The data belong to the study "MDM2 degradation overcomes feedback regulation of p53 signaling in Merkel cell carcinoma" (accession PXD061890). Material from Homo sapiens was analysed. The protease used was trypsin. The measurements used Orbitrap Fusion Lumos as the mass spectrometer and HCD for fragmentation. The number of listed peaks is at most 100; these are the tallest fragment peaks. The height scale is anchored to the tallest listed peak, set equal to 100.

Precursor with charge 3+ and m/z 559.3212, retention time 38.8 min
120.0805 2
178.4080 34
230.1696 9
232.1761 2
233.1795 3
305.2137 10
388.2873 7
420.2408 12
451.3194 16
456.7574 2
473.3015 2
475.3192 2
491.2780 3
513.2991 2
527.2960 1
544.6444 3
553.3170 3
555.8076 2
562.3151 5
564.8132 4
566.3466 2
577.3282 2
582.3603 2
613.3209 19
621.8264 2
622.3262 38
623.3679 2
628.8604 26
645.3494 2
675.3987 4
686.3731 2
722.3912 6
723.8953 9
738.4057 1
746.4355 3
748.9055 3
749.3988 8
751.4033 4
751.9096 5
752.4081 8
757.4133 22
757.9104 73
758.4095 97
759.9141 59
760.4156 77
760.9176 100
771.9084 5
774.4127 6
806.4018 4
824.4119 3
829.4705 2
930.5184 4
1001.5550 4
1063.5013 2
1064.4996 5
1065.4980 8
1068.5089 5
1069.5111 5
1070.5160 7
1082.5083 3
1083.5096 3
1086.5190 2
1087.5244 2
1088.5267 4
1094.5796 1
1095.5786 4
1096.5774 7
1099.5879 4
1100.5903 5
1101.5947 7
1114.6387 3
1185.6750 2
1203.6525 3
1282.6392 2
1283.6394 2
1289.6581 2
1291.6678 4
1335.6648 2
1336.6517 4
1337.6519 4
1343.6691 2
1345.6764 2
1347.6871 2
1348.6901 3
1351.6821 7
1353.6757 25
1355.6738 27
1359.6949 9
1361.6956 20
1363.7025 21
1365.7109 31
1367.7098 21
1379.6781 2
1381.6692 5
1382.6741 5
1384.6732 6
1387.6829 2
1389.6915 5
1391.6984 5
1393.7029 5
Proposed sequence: (+304.21)-DAALATALGDK(+304.21) with a sodium ion in place of a proton (+21.982 Da) (unlocalised)
ID confidence: tentative
Assigned peaks:
305.2137 cleaved tag
420.2408 b1
451.3194 y1
456.7574 y6-H2O++
491.2780 b2
553.3170 prec-H2O+++
562.3151 b3
628.8604 y10++
645.3494 y3
675.3987 b4
746.4355 b5
829.4705 y5
930.5184 y6
1001.5550 y7
1114.6387 y8
1185.6750 y9